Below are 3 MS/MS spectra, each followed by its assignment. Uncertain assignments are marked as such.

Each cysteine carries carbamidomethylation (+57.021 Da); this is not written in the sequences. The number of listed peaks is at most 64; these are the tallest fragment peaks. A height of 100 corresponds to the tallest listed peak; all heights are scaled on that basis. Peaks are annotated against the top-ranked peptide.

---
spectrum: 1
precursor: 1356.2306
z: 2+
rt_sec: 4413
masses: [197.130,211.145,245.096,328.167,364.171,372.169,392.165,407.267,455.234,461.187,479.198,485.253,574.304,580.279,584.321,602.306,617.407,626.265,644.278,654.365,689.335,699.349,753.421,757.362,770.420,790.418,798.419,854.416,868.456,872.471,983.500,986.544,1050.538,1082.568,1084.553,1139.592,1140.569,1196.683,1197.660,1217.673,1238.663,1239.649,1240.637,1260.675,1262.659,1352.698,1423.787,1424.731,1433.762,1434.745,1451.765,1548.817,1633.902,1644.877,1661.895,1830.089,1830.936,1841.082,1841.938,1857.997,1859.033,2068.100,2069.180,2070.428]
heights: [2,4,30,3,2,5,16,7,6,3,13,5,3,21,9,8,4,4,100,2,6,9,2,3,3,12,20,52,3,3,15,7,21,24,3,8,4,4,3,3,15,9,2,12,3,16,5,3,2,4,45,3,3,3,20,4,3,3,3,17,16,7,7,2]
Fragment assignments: 644.278 is y5; 757.362 is y6 +L; 854.416 is y7 +P; 1050.538 is y9 +PV; 1260.675 is y11 +PI; 372.169 is b3 +YAH; 485.253 is b4 +L; 584.321 is b5 +V; 699.349 is b6 +D; 798.419 is b7 +V; 983.500 is b9 +GQ; 1082.568 is b10 +V; 1139.592 is b11 +G; 1238.663 is b12 +V; 1352.698 is b13 +N; 1451.765 is b14 +V; 1548.817 is b15 +P; 1661.895 is b16 +I; 580.279 is y5-CH4SO; 626.265 is y5-H2O; 790.418 is y7-CH4SO; 986.544 is y9-CH4SO; 1196.683 is y11-CH4SO; 1433.762 is b14-H2O; 1434.745 is b14-NH3; 1644.877 is b16-NH3; 770.420 is a7; 197.130 is internal VP; 211.145 is internal PI; 245.096 is internal PM[Oxidation]; 392.165 is internal PM[Oxidation]F; 407.267 is internal VPIP; 455.234 is internal PLPM[Oxidation]; 479.198 is internal PM[Oxidation]FS; 602.306 is internal PLPM[Oxidation]F; 617.407 is internal PIPVPL; 689.335 is internal PLPM[Oxidation]FS
Proposed peptide: YAHLVDVGQVGVNVPIPVPLPM[Oxidation]FSF - moderate, 80%; else YAHLVDVGQVGVNVPIPVPLP[Oxidation]MFSF - very low, 20%
Localization is not certain.

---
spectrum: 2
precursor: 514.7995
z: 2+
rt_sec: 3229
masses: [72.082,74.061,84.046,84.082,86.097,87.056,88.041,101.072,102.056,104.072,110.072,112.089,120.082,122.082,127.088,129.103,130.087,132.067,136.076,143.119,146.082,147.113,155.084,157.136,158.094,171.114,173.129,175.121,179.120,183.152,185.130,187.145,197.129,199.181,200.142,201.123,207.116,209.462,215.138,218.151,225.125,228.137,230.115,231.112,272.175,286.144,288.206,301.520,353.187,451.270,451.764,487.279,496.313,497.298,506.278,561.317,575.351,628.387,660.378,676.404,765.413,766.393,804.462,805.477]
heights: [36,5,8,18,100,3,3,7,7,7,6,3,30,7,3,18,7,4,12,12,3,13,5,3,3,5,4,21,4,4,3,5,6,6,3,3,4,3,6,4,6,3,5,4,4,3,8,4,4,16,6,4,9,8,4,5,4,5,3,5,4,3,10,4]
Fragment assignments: 147.113 is y1 +K; 218.151 is y2 +A; 575.351 is y5 +MLL; 676.404 is y6 +T; 804.462 is y8 +GA; 451.270 is y9++ +P; 225.125 is b2 +[Formyl]-VP; 353.187 is b4 +GA; 129.103 is y1-H2O; 130.087 is y1-NH3; 200.142 is y2-H2O; 201.123 is y2-NH3; 207.116 is b2-H2O; 197.129 is a2; 506.278 is precursor-NH3++; 127.088 is internal PG-CO; 155.084 is internal PG; 157.136 is internal LA-CO; 185.130 is internal LA; 230.115 is internal GAT; 72.082 is imm(V); 74.061 is imm(T); 84.082 is imm(K-NH3); 86.097 is imm(L/I)
Proposed peptide: [Formyl]-VPGATMLLAK - high, 90%
Formula: C46H81N11O13S; Mass error: +10.5 ppm; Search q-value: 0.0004; Residues whose order the peaks leave open: G3-A4, M6-L8

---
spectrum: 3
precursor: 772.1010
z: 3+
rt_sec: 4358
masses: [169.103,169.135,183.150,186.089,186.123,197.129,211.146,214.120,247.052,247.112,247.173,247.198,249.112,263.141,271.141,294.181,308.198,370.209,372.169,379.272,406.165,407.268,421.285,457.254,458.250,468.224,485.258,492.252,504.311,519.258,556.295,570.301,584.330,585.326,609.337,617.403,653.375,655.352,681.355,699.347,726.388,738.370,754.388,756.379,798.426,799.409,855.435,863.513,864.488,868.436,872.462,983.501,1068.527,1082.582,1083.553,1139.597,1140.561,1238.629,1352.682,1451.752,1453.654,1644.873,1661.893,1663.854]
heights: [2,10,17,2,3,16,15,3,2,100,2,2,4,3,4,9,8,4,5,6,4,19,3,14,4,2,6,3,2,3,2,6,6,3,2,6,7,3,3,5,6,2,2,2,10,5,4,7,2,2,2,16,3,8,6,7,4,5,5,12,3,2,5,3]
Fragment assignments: 247.112 is y2 +PM; 457.254 is y4 +PL; 653.375 is y6 +PV; 863.513 is y8 +PI; 372.169 is b3 +YAH; 485.258 is b4 +L; 584.330 is b5 +V; 699.347 is b6 +D; 798.426 is b7 +V; 855.435 is b8 +G; 983.501 is b9 +Q; 492.252 is b9++; 1082.582 is b10 +V; 1139.597 is b11 +G; 570.301 is b11++; 1238.629 is b12 +V; 1352.682 is b13 +N; 1451.752 is b14 +V; 726.388 is b14++; 1661.893 is b16 +PI; 1644.873 is b16-NH3; 169.135 is internal VP-CO; 183.150 is internal PI-CO; 186.089 is internal GQ; 186.123 is internal VN-CO; 197.129 is internal VP; 211.146 is internal PI; 214.120 is internal VN; 271.141 is internal GVN; 294.181 is internal PVP; 308.198 is internal PIP; 370.209 is internal VGVN; 407.268 is internal VPIP; 617.403 is internal PIPVPL
Proposed peptide: YAHLVDVGQVGVNVPIPVPLPM - very high, 99%
Formula: C108H172N26O28S; Mass error: +11.1 ppm; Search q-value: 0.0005; Residues whose order the peaks leave open: Y1-H3, P15-I16, P17-V18, P19-L20, P21-M22

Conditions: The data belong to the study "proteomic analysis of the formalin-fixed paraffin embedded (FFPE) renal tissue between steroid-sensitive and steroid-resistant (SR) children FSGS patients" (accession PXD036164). The sample was sourced from Homo sapiens. Pediatric focal segmental glomerulosclerosis patients were compared by steroid response to find proteins and pathways linked to steroid resistance. Formalin-fixed paraffin-embedded renal biopsies from steroid-sensitive and steroid-resistant patients were profiled by label-free LC-MS/MS proteomics. Digest: trypsin. MS/MS on Q Exactive HF, fragmentation by HCD.